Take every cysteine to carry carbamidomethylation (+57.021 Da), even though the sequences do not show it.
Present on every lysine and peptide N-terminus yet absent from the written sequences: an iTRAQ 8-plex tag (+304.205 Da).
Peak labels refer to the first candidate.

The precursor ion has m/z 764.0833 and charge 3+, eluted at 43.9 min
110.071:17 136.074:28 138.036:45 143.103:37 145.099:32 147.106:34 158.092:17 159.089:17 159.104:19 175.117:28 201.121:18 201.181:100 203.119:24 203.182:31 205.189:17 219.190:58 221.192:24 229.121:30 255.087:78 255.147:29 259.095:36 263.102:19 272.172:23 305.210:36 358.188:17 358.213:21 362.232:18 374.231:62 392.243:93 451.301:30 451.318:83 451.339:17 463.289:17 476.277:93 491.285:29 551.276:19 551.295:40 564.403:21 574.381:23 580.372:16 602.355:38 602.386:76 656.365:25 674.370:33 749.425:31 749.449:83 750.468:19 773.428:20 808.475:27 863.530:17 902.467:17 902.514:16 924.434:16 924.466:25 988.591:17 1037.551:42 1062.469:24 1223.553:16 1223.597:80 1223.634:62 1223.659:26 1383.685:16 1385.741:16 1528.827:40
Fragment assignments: 451.318 is y1, 564.403 is y2, 808.475 is y4, 392.243 is b1, 602.386 is b3, 749.449 is b4, 1383.685 is b10, 988.591 is b7-H2O, 574.381 is a3, 358.213 is internal PIF
Potential peptides:
* SPIFLGSFDDVEDIK	0.99
Modifications: only the fixed ones
Monoisotopic mass: 2289.2354 Da
Precursor mass error: -3.2 ppm
Cleavages seen: 7 of 14
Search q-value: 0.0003
From protein: Fructose-1,6-bisphosphatase, cytosolic (Ahy_A09g041677, A0A444XUH2)
Species: Arachis hypogaea

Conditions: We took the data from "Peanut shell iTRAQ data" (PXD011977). The biological source of the sample is Arachis hypogaea. Conditions of this sample: run type: fraction series; material: shell; extract: high-pH reversed-phase peptide fraction; itraq channels: mixed treatment conditions. Protein cleavage by trypsin. The mass spectrometer was TripleTOF 5600.